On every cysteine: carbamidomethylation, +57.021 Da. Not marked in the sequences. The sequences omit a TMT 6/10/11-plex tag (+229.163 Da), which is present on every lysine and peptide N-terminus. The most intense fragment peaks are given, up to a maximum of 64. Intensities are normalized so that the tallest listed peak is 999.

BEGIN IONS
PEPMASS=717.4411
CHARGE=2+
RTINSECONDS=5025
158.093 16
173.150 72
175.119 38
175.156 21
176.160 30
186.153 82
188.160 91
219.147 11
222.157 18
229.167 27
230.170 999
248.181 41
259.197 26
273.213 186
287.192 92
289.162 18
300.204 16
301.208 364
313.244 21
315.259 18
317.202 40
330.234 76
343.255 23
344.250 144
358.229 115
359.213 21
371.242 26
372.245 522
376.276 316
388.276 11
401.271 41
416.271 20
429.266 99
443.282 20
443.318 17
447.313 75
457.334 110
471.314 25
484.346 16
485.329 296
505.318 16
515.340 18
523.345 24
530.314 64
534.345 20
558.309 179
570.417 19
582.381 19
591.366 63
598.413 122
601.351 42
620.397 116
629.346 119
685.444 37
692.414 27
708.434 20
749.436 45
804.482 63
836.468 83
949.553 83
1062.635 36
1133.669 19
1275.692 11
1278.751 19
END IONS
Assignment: AAILSGTGSAK (99%)
Chemical formula: C57[13C]8H114N14[15N]2O19
Theoretical neutral mass: 1432.8655 Da
Precursor mass error: +1.5 ppm
Intensity explained: 66%
Bonds covered: 10 of 10
Termini: one end was not made by the enzyme
Order not fixed by the main ion series: none
Annotated peaks:
230.170  tag ion
273.213  a1
301.208  b1
344.250  a2
372.245  b2
376.276  y1
447.313  y2
457.334  a3
485.329  b3
534.345  y3
570.417  a4
591.366  y4
598.413  b4
685.444  b5
692.414  y5
708.434  p-H2O 2+
749.436  y6
836.468  y7
949.553  y8
1062.635  y9
1133.669  y10

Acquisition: Organism of origin: Emiliania huxleyi. The peptides come from proteins digested with trypsin. The fragmentation method was HCD, and the measurements were made on Q Exactive HF.